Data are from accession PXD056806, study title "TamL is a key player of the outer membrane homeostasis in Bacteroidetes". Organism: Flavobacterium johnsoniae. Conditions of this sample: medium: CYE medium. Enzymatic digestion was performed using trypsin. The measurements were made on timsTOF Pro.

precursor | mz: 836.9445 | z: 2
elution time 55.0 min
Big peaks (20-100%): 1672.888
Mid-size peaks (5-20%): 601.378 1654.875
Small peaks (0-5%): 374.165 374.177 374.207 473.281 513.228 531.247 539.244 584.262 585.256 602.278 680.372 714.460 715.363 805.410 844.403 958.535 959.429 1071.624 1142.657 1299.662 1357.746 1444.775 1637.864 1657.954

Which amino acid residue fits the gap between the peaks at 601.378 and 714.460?
The residue mass of leucine or isoleucine (L/I) is 113.084, which matches the gap of 113.082.

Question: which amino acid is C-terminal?
It is arginine (R).

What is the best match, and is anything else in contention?
EVSSQALEDLKVQAR (confident)

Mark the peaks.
[(374.165, "int SSQA"), (374.207, "y3"), (473.281, "y4"), (513.228, "b5-H2O"), (531.247, "b5"), (584.262, "b6-H2O"), (585.256, "b6-NH3"), (601.378, "y5"), (602.278, "b6"), (714.460, "y6"), (715.363, "b7"), (844.403, "b8"), (958.535, "y8"), (959.429, "b9"), (1071.624, "y9"), (1142.657, "y10"), (1299.662, "b12"), (1357.746, "y12"), (1444.775, "y13"), (1672.888, "p")]

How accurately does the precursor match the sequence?
Error in ppm: -2.8 (calculated m/z 836.9469).

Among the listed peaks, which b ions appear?
b5, b6, b7, b8, b9 and b12.